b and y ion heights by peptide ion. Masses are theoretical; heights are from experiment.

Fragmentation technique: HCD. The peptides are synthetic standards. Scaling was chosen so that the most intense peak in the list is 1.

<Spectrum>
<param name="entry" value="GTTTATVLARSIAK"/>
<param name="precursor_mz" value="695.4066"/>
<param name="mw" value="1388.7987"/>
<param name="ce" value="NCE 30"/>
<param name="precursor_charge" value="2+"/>
<moz>147.113 159.076 218.150 260.124 331.234 361.172 418.266 432.209 479.806 515.324 533.257 565.848 574.367 616.372 632.325 645.404 666.896 758.488 857.557 958.604 972.547 1029.641 1059.579 1130.689 1172.663 1231.737 1243.700</moz>
<height>0.430 0.100 0.360 0.040 0.040 0.080 0.050 0.050 0.090 0.090 0.070 0.350 0.150 0.380 0.040 0.420 0.110 0.740 0.490 1.000 0.090 0.500 0.080 0.270 0.260 0.090 0.210</height>
<label>"y1" "b2" "y2" "b3" "y3" "b4" "y4" "b5" "y9²⁺" "y10²⁺" "b6" "y11²⁺" "y5" "y12²⁺" "b7" "y6" "y13²⁺" "y7" "y8" "y9" "b10" "y10" "b11" "y11" "b12" "y12" "b13"</label>
</Spectrum>

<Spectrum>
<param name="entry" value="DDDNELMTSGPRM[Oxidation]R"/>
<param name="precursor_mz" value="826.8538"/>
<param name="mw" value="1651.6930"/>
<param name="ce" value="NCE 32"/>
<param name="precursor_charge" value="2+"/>
<moz>175.119 231.061 346.088 410.708 460.131 476.229 532.771 589.174 597.292 654.313 702.258 711.827 719.362 769.340 833.298 951.450 1064.534</moz>
<height>0.200 0.067 0.033 0.033 0.150 0.067 0.233 0.367 0.033 1.000 0.117 0.767 0.017 0.633 0.033 0.033 0.017</height>
<label>"y1" "b2" "b3" "y7²⁺" "b4" "y8²⁺" "y9²⁺" "b5" "y10²⁺" "y11²⁺" "b6" "y12²⁺" "y6" "y13²⁺" "b7" "y8" "y9"</label>
</Spectrum>

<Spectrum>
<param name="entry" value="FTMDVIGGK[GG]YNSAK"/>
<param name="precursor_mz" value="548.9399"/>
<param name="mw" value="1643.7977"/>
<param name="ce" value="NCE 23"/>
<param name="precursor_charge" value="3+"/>
<moz>147.113 249.123 305.182 412.717 419.225 441.227 469.738 495.191 526.280 575.814 582.288 594.259 633.328 698.848 707.343 749.372 824.426 881.448 938.469 1051.553 1150.621</moz>
<height>0.020 0.270 0.020 0.030 0.030 0.040 0.170 0.030 0.140 0.080 0.080 0.070 0.170 1.000 0.020 0.470 0.020 0.050 0.280 0.070 0.010</height>
<label>"y1" "b2" "y3" "y6²⁺" "y4" "y7²⁺" "y8²⁺" "b4" "y9²⁺" "y10²⁺" "y5" "b5" "y11²⁺" "y12²⁺" "b6" "y13²⁺" "y6" "y7" "y8" "y9" "y10"</label>
</Spectrum>

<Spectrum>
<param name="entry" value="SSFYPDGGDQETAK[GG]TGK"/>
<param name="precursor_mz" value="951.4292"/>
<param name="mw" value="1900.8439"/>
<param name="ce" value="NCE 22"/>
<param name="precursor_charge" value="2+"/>
<moz>204.134 305.182 322.140 485.203 547.320 582.256 603.291 618.357 697.283 709.331 719.405 754.304 790.863 848.447 864.397 907.913 926.353 976.506 1054.411 1091.533 1148.554 1183.454 1205.576 1284.501 1320.603 1355.539 1417.655 1580.719 1597.677 1698.724</moz>
<height>0.030 0.080 0.240 0.170 0.040 0.010 0.010 0.020 0.030 1.000 0.050 0.020 0.430 0.020 0.140 0.020 0.030 0.050 0.010 0.030 0.040 0.020 0.090 0.010 0.050 0.020 0.640 0.020 0.030 0.010</height>
<label>"y2" "y3" "b3" "b4" "y4" "b5" "y11²⁺" "y5" "b6" "y13²⁺" "y6" "b7" "y14²⁺" "y7" "y15²⁺" "y16²⁺" "b9" "y8" "b10" "y9" "y10" "b11" "y11" "b12" "y12" "b13" "y13" "y14" "b14" "b15"</label>
</Spectrum>

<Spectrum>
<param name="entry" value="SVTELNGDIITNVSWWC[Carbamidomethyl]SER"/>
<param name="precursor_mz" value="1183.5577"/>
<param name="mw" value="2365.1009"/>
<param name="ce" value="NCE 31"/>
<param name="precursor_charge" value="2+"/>
<moz>175.119 187.108 288.155 304.162 391.194 417.198 530.282 551.224 701.346 737.304 816.373 923.383 929.457 1010.415 1109.483 1223.526 1257.632 1324.574 1356.701 1437.658 1550.742 1665.769 1722.790 1836.833</moz>
<height>0.250 0.230 0.150 0.070 0.220 0.340 0.170 0.440 0.050 0.590 0.160 0.350 0.090 1.000 0.300 0.390 0.040 1.000 0.040 0.740 0.260 0.100 0.310 0.230</height>
<label>"y1" "b2" "b3" "y2" "y3" "b4" "b5" "y4" "b7" "y5" "b8" "y6" "b9" "y7" "y8" "y9" "b12" "y10" "b13" "y11" "y12" "y13" "y14" "y15"</label>
</Spectrum>

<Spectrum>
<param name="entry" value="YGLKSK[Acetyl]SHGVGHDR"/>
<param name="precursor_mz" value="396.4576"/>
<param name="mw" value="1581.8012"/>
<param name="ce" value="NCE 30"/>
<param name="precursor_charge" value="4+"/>
<moz>175.119 214.106 221.092 242.617 259.797 290.146 292.151 315.171 320.662 334.176 374.520 389.191 417.218 427.205 432.707 454.913 472.253 473.920 484.226 500.764 517.760 549.303 550.298 561.276 578.809 583.295 625.323 640.316 777.375 864.407 1121.545</moz>
<height>0.330 0.090 0.090 0.060 0.050 0.170 0.020 0.020 0.110 0.070 0.090 0.220 0.400 0.090 0.180 0.110 0.030 0.660 0.490 0.040 0.150 0.020 0.010 1.000 0.030 0.150 0.650 0.480 0.080 0.110 0.020</height>
<label>"y1" "y3²⁺" "b2" "y4²⁺" "y7³⁺" "y2" "y5²⁺" "b8³⁺" "y6²⁺" "b3" "y10³⁺" "y7²⁺" "y11³⁺" "y3" "y8²⁺" "y12³⁺" "b8²⁺" "y13³⁺" "y4" "b9²⁺" "y9²⁺" "b5" "b10²⁺" "y10²⁺" "b11²⁺" "y5" "y11²⁺" "y6" "y7" "y8" "y10"</label>
</Spectrum>

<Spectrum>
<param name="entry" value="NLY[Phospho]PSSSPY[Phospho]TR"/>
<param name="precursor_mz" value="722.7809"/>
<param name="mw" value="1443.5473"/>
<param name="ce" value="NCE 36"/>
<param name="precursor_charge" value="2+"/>
<moz>175.119 228.134 471.164 487.703 616.249 703.281 790.313 877.345 974.398</moz>
<height>0.490 0.460 0.100 0.080 0.240 0.130 0.220 0.220 1.000</height>
<label>"y1" "b2" "b3" "y8²⁺" "y4" "y5" "y6" "y7" "y8"</label>
</Spectrum>

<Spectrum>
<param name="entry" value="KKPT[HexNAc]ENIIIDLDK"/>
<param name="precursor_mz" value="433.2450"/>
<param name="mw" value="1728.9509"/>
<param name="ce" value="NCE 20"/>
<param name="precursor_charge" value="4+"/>
<moz>129.102 147.113 262.140 302.171 358.713 375.224 451.235 490.251 507.777 564.319 603.335 716.419</moz>
<height>0.020 0.030 0.060 0.100 0.030 0.120 0.100 0.420 0.190 0.030 1.000 0.070</height>
<label>"b2²⁺" "y1" "y2" "y5²⁺" "y6²⁺" "y3" "b6²⁺" "y4" "b7²⁺" "b8²⁺" "y5" "y6"</label>
</Spectrum>

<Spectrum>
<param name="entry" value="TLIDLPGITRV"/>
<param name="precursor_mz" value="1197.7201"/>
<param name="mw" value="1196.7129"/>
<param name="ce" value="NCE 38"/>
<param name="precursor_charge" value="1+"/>
<moz>215.139 328.223 443.250 545.341 642.393 755.477 870.504</moz>
<height>0.310 0.060 0.210 0.050 0.130 1.000 0.040</height>
<label>"b2" "b3" "b4" "y5" "y6" "y7" "y8"</label>
</Spectrum>

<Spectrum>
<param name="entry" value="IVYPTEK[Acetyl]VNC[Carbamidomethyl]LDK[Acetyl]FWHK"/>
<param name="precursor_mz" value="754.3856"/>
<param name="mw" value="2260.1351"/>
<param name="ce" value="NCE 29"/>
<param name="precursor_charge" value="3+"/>
<moz>147.113 213.160 284.172 376.223 470.251 617.319 645.308 787.425 844.417 894.941 902.452 943.467 1015.536 1024.999 1175.567 1289.609 1388.678</moz>
<height>0.070 0.840 0.260 0.070 0.190 0.130 0.050 0.170 0.070 0.220 0.280 1.000 0.070 0.490 0.070 0.290 0.150</height>
<label>"y1" "b2" "y2" "b3" "y3" "y4" "y9²⁺" "y5" "y12²⁺" "y13²⁺" "y6" "y14²⁺" "y7" "y15²⁺" "y8" "y9" "y10"</label>
</Spectrum>